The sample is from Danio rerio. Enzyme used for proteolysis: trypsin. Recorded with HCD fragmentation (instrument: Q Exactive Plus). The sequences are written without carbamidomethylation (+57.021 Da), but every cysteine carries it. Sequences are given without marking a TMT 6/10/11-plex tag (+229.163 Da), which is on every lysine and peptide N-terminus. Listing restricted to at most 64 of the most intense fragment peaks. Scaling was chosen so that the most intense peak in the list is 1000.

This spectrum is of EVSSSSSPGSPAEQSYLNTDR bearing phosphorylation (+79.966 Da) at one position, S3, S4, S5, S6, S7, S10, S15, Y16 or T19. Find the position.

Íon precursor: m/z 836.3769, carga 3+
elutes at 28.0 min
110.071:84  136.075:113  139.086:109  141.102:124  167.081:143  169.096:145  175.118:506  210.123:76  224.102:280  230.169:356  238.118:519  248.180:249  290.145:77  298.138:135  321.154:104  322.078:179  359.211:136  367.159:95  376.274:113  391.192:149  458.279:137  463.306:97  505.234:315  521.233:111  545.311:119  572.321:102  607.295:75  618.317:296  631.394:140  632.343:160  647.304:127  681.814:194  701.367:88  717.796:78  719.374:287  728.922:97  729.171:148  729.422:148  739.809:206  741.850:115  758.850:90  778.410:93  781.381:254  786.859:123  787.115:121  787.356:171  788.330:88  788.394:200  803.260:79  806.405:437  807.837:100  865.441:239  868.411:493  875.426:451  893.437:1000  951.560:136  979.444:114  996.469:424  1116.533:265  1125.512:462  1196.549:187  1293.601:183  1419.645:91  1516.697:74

The ions y(14)^2 at 807.837 and b(7) at 893.437 fit S10 and not S7. Take b(6) at 806.405, y(14)^2 at 807.837 and b(7) at 893.437: this evidence fits S10 and not S6. The evidence from b(5) at 719.374, b(6) at 806.405 and b(7) at 893.437 fits S10 and not S5. The site is S10: EVSSSSSPGS[+79.9663]PAEQSYLNTDR.

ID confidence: secure, 99%
Ions assigned: 893.437 b(7), 175.118 y(1), 868.411 y(7), 1125.512 y(9), 875.426 b(7)-H2O, 806.405 b(6), 996.469 y(8), 230.169 whole tag, 505.234 y(4), 618.317 y(5), 719.374 b(5), 1116.533 b(10)-H3PO4, 781.381 y(6), 865.441 a(7), 788.394 b(6)-H2O, 681.814 y(12)-H3PO4^2, 1196.549 y(10), 1293.601 y(11), 322.078 internal PGS[+79.9663], 632.343 b(4), 391.192 y(3), 169.096 internal PA, 458.279 b(2), 359.211 b(1), 298.138 internal PAE, 647.304 y(11)^2, 141.102 internal PA-CO, 545.311 b(3), 979.444 y(8)-NH3, 136.075 Y immonium, 807.837 y(14)^2, 778.410 a(6), 1419.645 y(13)-H3PO4, 758.850 y(14)-H3PO4^2, 701.367 b(5)-H2O, 290.145 y(2), 1516.697 y(14)-H3PO4